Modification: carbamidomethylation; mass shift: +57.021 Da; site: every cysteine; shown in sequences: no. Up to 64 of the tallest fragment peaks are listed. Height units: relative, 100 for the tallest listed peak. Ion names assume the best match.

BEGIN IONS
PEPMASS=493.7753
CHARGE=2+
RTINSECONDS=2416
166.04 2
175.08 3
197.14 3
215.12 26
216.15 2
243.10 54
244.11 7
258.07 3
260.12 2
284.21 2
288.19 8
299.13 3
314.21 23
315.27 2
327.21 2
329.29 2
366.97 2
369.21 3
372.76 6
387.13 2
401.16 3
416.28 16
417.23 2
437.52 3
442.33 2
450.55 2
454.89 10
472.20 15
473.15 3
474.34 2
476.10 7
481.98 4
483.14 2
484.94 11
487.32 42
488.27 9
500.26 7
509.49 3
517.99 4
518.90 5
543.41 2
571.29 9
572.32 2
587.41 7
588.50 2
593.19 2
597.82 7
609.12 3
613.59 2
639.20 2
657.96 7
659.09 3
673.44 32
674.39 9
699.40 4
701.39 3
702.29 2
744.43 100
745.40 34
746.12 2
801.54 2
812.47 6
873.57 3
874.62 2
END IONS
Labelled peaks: y1 +R at 175.08; y2 +I at 288.19; y3 +Q at 416.28; y4 +A at 487.32; y5 +W at 673.44; y6 +A at 744.43; y6²⁺ at 372.76; y7 +E at 873.57; b2 +LE at 243.10; b3 +A at 314.21; b4 +W at 500.26; b5 +A at 571.29; b6 +Q at 699.40; b7 +I at 812.47; a2 at 215.12; a4 at 472.20; p-H2O²⁺ at 484.94; y3+i at 417.23; y4+i at 488.27; b5+i at 572.32; y5+i at 674.39; y6+i at 745.40; y7+i at 874.62
Ranking:
1) LEAWAQIR: confident, 99%
Modifications: none
Theoretical neutral mass: 985.5345 Da
Share of listed intensity explained: 77%
Bonds covered: 7 of 7
From protein: RecBCD enzyme subunit RecB (recB, U1GID2)
Residues: 683-690

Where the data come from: Sample species: Cutibacterium granulosum DSM 20700. Digest: trypsin. Instrument used: Orbitrap Fusion Lumos. Fragmentation used: CID. Low-resolution MS/MS; allow 0.5 m/z on fragment masses.